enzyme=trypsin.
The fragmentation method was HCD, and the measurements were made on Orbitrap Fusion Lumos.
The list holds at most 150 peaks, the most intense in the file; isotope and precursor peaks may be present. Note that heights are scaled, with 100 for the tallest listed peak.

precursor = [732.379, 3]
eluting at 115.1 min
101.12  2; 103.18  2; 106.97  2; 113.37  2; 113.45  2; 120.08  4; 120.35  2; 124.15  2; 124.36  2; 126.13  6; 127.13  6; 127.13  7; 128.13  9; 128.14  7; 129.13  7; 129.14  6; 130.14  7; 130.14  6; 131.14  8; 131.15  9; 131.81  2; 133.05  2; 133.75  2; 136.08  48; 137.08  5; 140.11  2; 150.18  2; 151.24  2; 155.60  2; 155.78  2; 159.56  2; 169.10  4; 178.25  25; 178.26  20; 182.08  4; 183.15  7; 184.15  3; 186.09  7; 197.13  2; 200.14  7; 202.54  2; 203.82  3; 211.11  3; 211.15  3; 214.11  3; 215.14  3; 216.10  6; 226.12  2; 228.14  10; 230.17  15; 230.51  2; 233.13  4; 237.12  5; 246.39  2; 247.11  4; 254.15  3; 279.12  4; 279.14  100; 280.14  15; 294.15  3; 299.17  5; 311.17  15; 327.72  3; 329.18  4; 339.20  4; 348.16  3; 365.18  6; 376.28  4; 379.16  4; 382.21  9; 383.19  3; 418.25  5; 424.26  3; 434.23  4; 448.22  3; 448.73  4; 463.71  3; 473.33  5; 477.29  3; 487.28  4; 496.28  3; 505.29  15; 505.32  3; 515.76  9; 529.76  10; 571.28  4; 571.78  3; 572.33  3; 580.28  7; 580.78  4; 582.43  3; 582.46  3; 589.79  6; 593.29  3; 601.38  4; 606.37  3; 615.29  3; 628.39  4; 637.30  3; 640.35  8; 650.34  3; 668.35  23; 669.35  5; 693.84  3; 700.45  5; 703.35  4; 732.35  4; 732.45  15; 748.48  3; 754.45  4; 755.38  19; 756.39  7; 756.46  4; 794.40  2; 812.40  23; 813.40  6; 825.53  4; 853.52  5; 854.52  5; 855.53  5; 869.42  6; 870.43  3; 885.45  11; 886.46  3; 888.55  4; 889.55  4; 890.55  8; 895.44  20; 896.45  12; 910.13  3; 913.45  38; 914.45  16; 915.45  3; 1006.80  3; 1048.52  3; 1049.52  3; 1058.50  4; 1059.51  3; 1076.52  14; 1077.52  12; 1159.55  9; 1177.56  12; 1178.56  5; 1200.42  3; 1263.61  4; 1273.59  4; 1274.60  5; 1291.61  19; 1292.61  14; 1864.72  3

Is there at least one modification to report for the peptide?
Yes. To report: a TMT 6/10/11-plex tag on the N-terminus.

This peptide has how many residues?
The peptide is 18 residues long.

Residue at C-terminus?
Y, tyrosine.

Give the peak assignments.
182.08,y1 +Y
279.14,y2 +P
593.29,y16³⁺
418.25,b2 +(+229.16)-ST
505.29,b3 +S
668.35,b4 +Y
755.38,b5 +S
812.40,b6 +G
913.45,b7 +T
1076.52,b8 +Y
1177.56,b9 +T
1291.61,b10 +N
487.28,b3-H2O
650.34,b4-H2O
794.40,b6-H2O
895.44,b7-H2O
1058.50,b8-H2O
1159.55,b9-H2O
1273.59,b10-H2O
477.29,a3
640.35,a4
885.45,a7
1048.52,a8
1263.61,a10
183.15,int(LP-CO)
186.09,int(AN)
197.13,int(LT-H2O)
200.14,int(NI-CO)
211.15,int(LP)
215.14,int(LT)
216.10,int(TN)
228.14,int(NI)
299.17,int(NIA)
311.17,int(TNI-H2O)
329.18,int(TNI)
379.16,int(YTN)
136.08,imm Y
230.17,whole tag
126.13,reporter
127.13,reporter
127.13,reporter
128.13,reporter
128.14,reporter
129.13,reporter
129.14,reporter
130.14,reporter
130.14,reporter
131.14,reporter
131.15,reporter
137.08,imm Y iso1
280.14,y2 iso1
669.35,b4 iso1
756.39,b5 iso1
813.40,b6 iso1
886.46,a7 iso1
896.45,b7-H2O iso1
914.45,b7 iso1
915.45,b7 iso2
1049.52,a8 iso1
1059.51,b8-H2O iso1
1077.52,b8 iso1
1178.56,b9 iso1
1274.60,b10-H2O iso1
1292.61,b10 iso1

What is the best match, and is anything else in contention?
(+229.16)-STSYSGTYTNIANLTLPY (prob. 0.99)